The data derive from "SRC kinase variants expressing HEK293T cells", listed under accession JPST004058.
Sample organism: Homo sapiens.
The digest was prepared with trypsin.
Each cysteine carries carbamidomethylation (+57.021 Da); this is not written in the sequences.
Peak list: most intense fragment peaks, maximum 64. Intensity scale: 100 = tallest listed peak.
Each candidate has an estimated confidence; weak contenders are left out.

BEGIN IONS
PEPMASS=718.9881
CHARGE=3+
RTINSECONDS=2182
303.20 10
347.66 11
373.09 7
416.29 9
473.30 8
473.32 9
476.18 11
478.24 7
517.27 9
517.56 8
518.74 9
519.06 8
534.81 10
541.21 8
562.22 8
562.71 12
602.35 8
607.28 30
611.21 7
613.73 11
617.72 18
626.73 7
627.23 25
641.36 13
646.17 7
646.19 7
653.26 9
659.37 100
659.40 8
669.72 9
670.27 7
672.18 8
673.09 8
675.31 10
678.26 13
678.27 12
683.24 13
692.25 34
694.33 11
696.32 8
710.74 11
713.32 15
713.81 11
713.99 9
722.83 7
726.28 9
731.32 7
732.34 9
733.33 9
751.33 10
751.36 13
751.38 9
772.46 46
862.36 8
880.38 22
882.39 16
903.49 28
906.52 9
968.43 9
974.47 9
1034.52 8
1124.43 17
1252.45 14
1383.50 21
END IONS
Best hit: RTGYESGEY(ph)EMLGEGLGVK, 99%
Mods: phosphorylation on Y9
Share of listed intensity explained: 54%
Cleavages seen: 12 of 18
Taxon: Homo sapiens
Order taken from the database: R1-Y4, Y9-E10, G17-K19
Labelled peaks:
y3 +GVK: 303.20
y4 +L: 416.29
y5 +G: 473.32
y6 +E: 602.35
y7 +G: 659.37
y8 +L: 772.46
y9 +M: 903.49
y13²⁺: 731.32
b4: 478.24
b5 +E: 607.28
b6 +S: 694.33
b6²⁺: 347.66
b7 +G: 751.33
b8 +E: 880.38
b10 +Y(ph)E: 1252.45
b10²⁺: 626.73
b11 +M: 1383.50
b11²⁺: 692.25
y7-H2O: 641.36
b7-H2O: 733.33
b8-H2O: 862.36
b10-H2O²⁺: 617.72
b11-H2O²⁺: 683.24
p-NH3³⁺: 713.32